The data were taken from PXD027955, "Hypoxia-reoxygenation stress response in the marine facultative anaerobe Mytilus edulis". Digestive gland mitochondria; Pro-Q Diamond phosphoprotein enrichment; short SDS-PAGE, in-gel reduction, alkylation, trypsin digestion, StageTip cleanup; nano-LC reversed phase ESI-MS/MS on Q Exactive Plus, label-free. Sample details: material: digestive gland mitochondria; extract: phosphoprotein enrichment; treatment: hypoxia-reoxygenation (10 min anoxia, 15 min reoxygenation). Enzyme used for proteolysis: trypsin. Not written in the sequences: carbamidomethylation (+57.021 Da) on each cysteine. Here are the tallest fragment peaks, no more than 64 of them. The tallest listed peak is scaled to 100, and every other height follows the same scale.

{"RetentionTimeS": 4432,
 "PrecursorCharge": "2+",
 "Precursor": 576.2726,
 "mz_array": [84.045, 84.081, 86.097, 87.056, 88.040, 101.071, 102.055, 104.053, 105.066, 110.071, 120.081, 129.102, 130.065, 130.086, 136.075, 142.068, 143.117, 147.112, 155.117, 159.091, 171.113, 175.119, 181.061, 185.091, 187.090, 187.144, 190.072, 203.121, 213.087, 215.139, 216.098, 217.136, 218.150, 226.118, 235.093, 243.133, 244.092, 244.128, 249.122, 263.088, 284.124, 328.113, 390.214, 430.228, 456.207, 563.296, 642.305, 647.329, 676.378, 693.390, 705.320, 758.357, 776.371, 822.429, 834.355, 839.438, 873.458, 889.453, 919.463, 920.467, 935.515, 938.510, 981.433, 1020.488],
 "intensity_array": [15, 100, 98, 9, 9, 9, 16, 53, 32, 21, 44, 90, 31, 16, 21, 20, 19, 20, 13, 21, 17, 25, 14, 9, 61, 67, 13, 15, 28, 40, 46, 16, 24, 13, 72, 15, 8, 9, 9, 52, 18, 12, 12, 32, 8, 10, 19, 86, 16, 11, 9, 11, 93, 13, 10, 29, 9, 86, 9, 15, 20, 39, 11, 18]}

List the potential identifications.
MMIEGMNVAR - 99%

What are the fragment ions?
175.119 = y1+ +R | 647.329 = y6+ | 776.371 = y7+ +E | 889.453 = y8+ +I | 1020.488 = y9+ +M | 263.088 = b2+ +MM | 758.357 = y7-H2O+ | 235.093 = a2+ | 84.045 = imm. E-H2O | 86.097 = imm. L/I | 87.056 = imm. N | 102.055 = imm. E | 104.053 = imm. M